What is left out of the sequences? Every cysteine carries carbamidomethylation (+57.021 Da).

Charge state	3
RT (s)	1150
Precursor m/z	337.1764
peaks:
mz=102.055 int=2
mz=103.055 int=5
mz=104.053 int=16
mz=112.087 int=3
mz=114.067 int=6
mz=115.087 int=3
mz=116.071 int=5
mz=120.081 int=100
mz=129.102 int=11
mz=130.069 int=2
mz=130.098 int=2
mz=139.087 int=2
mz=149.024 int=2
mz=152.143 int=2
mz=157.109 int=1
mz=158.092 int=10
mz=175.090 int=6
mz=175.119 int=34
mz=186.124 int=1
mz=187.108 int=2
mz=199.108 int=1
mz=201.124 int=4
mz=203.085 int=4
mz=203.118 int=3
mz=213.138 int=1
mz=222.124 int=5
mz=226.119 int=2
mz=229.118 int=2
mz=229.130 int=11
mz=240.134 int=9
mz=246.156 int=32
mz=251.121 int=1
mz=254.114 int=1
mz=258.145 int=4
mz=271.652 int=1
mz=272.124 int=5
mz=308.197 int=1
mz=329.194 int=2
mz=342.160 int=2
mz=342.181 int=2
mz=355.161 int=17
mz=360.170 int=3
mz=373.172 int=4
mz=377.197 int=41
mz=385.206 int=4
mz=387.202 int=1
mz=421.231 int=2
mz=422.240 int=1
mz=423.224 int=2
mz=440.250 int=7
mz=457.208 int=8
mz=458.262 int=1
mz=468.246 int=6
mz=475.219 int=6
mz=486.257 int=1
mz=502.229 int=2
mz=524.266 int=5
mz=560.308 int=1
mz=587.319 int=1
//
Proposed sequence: EKDLFMAR (secure)
Elemental formula: C44H72N12O13S
Bonds covered: 6 of 7
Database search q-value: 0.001
Protein match: Alpha-fetoprotein (AFP, P49066)
Position in protein: 346-353
Species: Equus caballus
Precursor neutral mass: 1008.507 Da
Ion assignments: 175.119 is y1 | 246.156 is y2 | 377.197 is y3 | 524.266 is y4 | 258.145 is b2 | 373.172 is b3 | 486.257 is b4 | 157.109 is y1-H2O | 158.092 is y1-NH3 | 229.130 is y2-NH3 | 360.170 is y3-NH3 | 240.134 is b2-H2O | 355.161 is b3-H2O | 468.246 is b4-H2O | 102.055 is a1 | 458.262 is a4 | 175.090 is MA-CO internal | 201.124 is DL-CO internal | 203.085 is MA internal | 229.118 is DL internal | 104.053 is imm M | 112.087 is imm R-NH3 | 120.081 is imm F

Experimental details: Source organism: Equus caballus. Laser capture microdissection of frozen SDFT sections; RapiGest solubilisation, trypsin digestion; UltiMate 3000 nanoLC on a 1 h gradient coupled to Q Exactive; label-free quantification in PEAKS. Sample details: material: superficial digital flexor tendon interfascicular matrix; time: foetus (6-9 months gestation). Proteins were digested with trypsin. Analysis was carried out on Q Exactive.